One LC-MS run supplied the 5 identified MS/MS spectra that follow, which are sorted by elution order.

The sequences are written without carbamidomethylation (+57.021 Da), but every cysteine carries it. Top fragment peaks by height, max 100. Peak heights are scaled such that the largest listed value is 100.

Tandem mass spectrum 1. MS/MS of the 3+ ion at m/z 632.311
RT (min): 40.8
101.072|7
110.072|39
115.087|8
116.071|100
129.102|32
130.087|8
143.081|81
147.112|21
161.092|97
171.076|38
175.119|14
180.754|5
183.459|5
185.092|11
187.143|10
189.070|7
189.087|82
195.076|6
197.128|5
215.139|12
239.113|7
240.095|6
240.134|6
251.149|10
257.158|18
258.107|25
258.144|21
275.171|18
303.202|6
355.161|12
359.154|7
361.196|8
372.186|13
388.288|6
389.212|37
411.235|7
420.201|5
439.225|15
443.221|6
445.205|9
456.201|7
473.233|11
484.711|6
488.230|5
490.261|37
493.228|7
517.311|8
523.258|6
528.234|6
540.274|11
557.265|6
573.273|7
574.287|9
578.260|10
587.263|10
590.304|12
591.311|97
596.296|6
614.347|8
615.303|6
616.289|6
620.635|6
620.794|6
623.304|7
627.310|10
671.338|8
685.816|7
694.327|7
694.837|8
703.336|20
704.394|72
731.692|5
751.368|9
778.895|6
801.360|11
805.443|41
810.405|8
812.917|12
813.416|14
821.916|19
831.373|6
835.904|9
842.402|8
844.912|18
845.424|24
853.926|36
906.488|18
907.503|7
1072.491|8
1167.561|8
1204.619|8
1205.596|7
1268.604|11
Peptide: STSTLHTNM[+15.9949]TTLTTNQK
Estimated confidence: 99%
Other contenders: n/a
Identified fragments:
m/z 101.072: imm Q
m/z 110.072: imm H
m/z 129.102: y(1)-H2O+
m/z 130.087: y(1)-NH3+
m/z 147.112: y(1)+
m/z 161.092: a(2)+
m/z 171.076: b(2)-H2O+
m/z 187.143: int(TL-CO)
m/z 189.087: b(2)+
m/z 197.128: int(TL-H2O)
m/z 215.139: int(TL)
m/z 239.113: int(HT)
m/z 251.149: int(LH)
m/z 257.158: y(2)-H2O+
m/z 258.107: b(3)-H2O+
m/z 258.144: y(2)-NH3+
m/z 275.171: y(2)+
m/z 359.154: b(4)-H2O+
m/z 372.186: y(3)-NH3+
m/z 389.212: y(3)+
m/z 445.205: int(TTNQ)
m/z 473.233: y(4)-NH3+
m/z 490.261: y(4)+
m/z 574.287: y(5)-NH3+
m/z 587.263: b(11)-H2O++
m/z 591.311: y(5)+
m/z 627.310: b(6)+
m/z 694.327: b(13)-H2O++
m/z 694.837: y(12)-NH3++
m/z 703.336: b(13)++
m/z 704.394: y(6)+
m/z 751.368: y(13)-NH3++
m/z 805.443: y(7)+
m/z 810.405: y(14)++
m/z 842.402: b(8)+
m/z 844.912: y(15)-H2O++
m/z 853.926: y(15)++
m/z 906.488: y(8)+
m/z 1167.561: y(10)+
m/z 1204.619: y(11)-CH4SO+
m/z 1268.604: y(11)+

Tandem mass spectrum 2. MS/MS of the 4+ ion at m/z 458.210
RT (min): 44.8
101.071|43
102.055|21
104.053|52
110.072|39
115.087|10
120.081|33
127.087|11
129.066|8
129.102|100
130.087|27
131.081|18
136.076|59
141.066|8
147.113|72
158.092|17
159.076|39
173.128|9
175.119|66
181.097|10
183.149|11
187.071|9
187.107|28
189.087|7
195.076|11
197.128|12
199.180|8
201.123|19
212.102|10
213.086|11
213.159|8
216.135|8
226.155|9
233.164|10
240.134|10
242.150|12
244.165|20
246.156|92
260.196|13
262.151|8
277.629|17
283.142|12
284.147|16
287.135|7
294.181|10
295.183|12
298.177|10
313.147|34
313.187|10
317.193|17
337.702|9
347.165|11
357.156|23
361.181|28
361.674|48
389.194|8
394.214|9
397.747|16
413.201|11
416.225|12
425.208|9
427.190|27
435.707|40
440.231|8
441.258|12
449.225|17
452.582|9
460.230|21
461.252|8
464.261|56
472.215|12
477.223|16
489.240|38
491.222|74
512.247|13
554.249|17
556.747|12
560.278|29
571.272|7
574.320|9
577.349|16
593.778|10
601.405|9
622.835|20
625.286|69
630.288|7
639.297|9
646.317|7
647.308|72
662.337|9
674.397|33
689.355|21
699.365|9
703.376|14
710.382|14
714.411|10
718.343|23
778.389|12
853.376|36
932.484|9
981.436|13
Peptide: MRHEAPMQMASAQDAR
Estimated confidence: 99%
Other contenders: n/a
Identified fragments:
m/z 101.071: imm Q
m/z 102.055: imm E
m/z 104.053: imm M
m/z 110.072: imm H
m/z 158.092: y(1)-NH3+
m/z 175.119: y(1)+
m/z 181.097: y(3)++
m/z 246.156: y(2)+
m/z 277.629: b(4)++
m/z 287.135: int(SAQ)
m/z 313.147: b(5)++
m/z 357.156: int(PMQ)
m/z 361.181: y(3)+
m/z 361.674: b(6)++
m/z 425.208: b(3)+
m/z 427.190: b(7)++
m/z 472.215: y(4)-NH3+
m/z 489.240: y(4)+
m/z 491.222: b(8)++
m/z 554.249: b(4)+
m/z 556.747: b(9)++
m/z 560.278: y(5)+
m/z 625.286: b(5)+
m/z 630.288: y(6)-NH3+
m/z 647.308: y(6)+
m/z 718.343: y(7)+
m/z 853.376: b(7)+
m/z 981.436: b(8)+
Probable second peptide in the scan: KPSKEEPLFAAR (3+, m/z 458.26): b(2)+ 226.155, b(3)+ 313.187, y(3)+ 317.193, y(4)+ 464.261, y(5)+ 577.349, y(6)+ 674.397, b(6)+ 699.365, y(8)+ 932.484

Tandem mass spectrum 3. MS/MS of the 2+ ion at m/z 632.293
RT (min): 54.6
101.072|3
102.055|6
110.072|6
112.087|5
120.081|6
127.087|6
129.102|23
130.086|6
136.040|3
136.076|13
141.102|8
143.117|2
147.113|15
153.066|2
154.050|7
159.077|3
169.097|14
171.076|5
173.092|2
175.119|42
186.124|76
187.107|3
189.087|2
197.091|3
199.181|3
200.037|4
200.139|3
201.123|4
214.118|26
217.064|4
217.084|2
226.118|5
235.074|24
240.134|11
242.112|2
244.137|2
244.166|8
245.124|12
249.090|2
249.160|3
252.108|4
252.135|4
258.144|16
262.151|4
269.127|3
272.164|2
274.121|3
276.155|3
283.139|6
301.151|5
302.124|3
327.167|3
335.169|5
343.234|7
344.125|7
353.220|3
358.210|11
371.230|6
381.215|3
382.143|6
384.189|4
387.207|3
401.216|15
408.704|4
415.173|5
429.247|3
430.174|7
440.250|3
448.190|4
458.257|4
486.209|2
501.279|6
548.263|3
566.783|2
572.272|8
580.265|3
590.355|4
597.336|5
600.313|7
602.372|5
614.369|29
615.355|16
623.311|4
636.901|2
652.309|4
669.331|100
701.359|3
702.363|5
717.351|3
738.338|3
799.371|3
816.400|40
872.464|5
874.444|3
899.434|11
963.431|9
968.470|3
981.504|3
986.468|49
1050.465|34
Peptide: NVSM[+15.9949]FPGNPER
Estimated confidence: 99%
Other contenders: n/a
Identified fragments:
m/z 102.055: imm E
m/z 112.087: imm R-NH3
m/z 120.081: imm F
m/z 169.097: int(VS-H2O)
m/z 175.119: y(1)+
m/z 186.124: a(2)+
m/z 187.107: int(VS)
m/z 197.091: b(2)-NH3+
m/z 214.118: b(2)+
m/z 217.064: int(SM[+15.9949]-H2O)
m/z 235.074: int(SM[+15.9949])
m/z 269.127: int(PGN)
m/z 283.139: b(3)-H2O+
m/z 301.151: b(3)+
m/z 335.169: y(6)++
m/z 382.143: int(SM[+15.9949]F)
m/z 384.189: y(3)-NH3+
m/z 401.216: y(3)+
m/z 408.704: y(7)++
m/z 430.174: b(4)-H2O+
m/z 448.190: b(4)+
m/z 572.272: y(5)+
m/z 652.309: y(6)-NH3+
m/z 669.331: y(6)+
m/z 799.371: y(7)-NH3+
m/z 816.400: y(7)+
m/z 899.434: y(8)-CH4SO+
m/z 963.431: y(8)+
m/z 986.468: y(9)-CH4SO+
m/z 1050.465: y(9)+

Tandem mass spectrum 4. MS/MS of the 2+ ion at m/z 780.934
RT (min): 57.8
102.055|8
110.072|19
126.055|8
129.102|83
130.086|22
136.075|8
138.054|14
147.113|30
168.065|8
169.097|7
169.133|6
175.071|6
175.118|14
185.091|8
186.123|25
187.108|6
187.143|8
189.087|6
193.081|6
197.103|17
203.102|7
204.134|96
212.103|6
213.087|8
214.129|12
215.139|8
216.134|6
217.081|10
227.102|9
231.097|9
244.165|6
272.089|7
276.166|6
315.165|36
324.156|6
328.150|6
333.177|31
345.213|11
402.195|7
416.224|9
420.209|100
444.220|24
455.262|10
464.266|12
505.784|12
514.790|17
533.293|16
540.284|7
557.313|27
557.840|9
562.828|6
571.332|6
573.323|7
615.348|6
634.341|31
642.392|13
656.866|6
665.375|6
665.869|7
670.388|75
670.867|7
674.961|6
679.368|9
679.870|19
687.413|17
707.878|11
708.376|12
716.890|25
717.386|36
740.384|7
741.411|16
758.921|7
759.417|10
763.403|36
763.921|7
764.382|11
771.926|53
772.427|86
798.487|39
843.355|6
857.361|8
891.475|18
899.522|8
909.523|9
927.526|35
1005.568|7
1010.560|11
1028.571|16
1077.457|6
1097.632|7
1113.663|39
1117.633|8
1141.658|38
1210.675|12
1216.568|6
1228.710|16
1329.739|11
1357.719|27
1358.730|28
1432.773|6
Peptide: GRTELLKETISEGK
Estimated confidence: 99%
Other contenders: n/a
Identified fragments:
m/z 102.055: imm E
m/z 129.102: y(1)-H2O+
m/z 130.086: y(1)-NH3+
m/z 147.113: y(1)+
m/z 186.123: y(2)-H2O+
m/z 187.108: y(2)-NH3+
m/z 187.143: int(TI-CO)
m/z 189.087: int(SE-CO)
m/z 197.103: b(2)-NH3+
m/z 203.102: int(TE-CO)
m/z 204.134: y(2)+
m/z 213.087: int(TE-H2O)
m/z 214.129: b(2)+
m/z 215.139: int(TI)
m/z 217.081: int(SE)
m/z 231.097: int(TE)
m/z 315.165: y(3)-H2O+
m/z 333.177: y(3)+
m/z 402.195: y(4)-H2O+
m/z 416.224: a(4)+
m/z 420.209: y(4)+
m/z 444.220: b(4)+
m/z 455.262: b(8)-H2O++
m/z 464.266: b(8)++
m/z 505.784: b(9)-H2O++
m/z 514.790: b(9)++
m/z 533.293: y(5)+
m/z 540.284: b(5)-NH3+
m/z 571.332: b(10)++
m/z 634.341: y(6)+
m/z 642.392: a(6)+
m/z 670.388: b(6)+
m/z 679.368: b(12)++
m/z 707.878: b(13)++
m/z 708.376: b(13)++ M+1
m/z 771.926: precursor-H2O++
m/z 772.427: precursor-NH3++
m/z 798.487: b(7)+
m/z 891.475: y(8)+
m/z 909.523: b(8)-H2O+
m/z 927.526: b(8)+
m/z 1010.560: b(9)-H2O+
m/z 1028.571: b(9)+
m/z 1113.663: a(10)+
m/z 1141.658: b(10)+
m/z 1210.675: b(11)-H2O+
m/z 1329.739: y(12)-H2O+
m/z 1357.719: b(12)+
m/z 1358.730: b(12)+ M+1

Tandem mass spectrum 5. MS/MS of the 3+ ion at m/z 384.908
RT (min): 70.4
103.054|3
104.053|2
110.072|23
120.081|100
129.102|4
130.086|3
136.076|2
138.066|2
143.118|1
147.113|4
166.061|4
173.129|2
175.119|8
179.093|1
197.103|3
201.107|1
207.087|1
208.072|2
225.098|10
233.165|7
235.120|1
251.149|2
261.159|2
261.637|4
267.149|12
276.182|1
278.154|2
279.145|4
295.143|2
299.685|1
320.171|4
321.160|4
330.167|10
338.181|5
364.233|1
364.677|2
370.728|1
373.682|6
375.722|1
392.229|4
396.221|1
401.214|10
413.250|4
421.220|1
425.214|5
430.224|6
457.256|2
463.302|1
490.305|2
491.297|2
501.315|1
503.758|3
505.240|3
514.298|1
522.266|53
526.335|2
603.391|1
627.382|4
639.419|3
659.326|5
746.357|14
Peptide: KGNIILIPER
Estimated confidence: 90%
Other contenders: n/a
Identified fragments:
m/z 175.119: y(1)+
m/z 396.221: b(4)-NH3+
m/z 401.214: y(3)+
m/z 413.250: b(4)+
m/z 514.298: y(4)+
m/z 526.335: b(5)+
m/z 627.382: y(5)+
m/z 639.419: b(6)+
Probable second peptide in the scan: FFLSHPSYR (3+, m/z 385.20): b(2)+ 295.143, y(2)+ 338.181, y(3)+ 425.214, y(4)+ 522.266, y(5)+ 659.326, y(6)+ 746.357

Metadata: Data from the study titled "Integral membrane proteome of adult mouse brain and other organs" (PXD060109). The sample is from Mus musculus. Conditions of this sample: genotype: wild type; material: forebrain; extract: integral membrane fraction (carbonate-extracted); time: adult. Protease: trypsin.